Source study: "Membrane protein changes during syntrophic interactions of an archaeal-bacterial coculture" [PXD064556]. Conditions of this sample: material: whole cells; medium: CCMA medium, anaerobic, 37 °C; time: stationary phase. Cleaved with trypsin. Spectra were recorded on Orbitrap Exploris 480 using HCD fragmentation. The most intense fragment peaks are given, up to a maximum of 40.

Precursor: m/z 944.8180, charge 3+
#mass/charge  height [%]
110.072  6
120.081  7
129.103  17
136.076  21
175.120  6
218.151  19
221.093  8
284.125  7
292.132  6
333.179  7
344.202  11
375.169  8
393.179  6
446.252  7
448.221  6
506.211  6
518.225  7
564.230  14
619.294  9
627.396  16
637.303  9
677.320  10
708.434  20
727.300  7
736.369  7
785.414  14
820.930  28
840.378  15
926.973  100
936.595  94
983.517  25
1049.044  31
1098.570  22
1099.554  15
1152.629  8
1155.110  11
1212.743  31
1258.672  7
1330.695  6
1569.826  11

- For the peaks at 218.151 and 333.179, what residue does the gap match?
  Gap: 115.028 | Match: aspartate (D) | Residue mass: 115.027

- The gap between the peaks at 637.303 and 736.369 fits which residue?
  That is a gap of 99.066, so it matches valine (V) (residue mass 99.068).

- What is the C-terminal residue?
  Lysine (K).

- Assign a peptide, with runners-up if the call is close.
  YGATMLVMLPDAPVDEDIARDLLDAK (prob. 99%)

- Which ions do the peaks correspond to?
  y_17++ at 926.973 | y_19++ at 1049.044 | y_15++ at 820.930 | y_18++ at 983.517 | y_20++ at 1098.570 | immonium Y at 136.076 | y_2 at 218.151 | y_1-H2O at 129.103 | y_14++ at 785.414 | y_21++ at 1155.110 | y_14 at 1569.826 | int MLV at 344.202 | b_6 at 637.303 | b_6-H2O at 619.294 | b_4-H2O at 375.169 | b_2 at 221.093 | int PDA at 284.125 | y_11 at 1258.672 | b_7 at 736.369 | y_3 at 333.179 | b_3 at 292.132 | b_5-H2O at 506.211 | b_4 at 393.179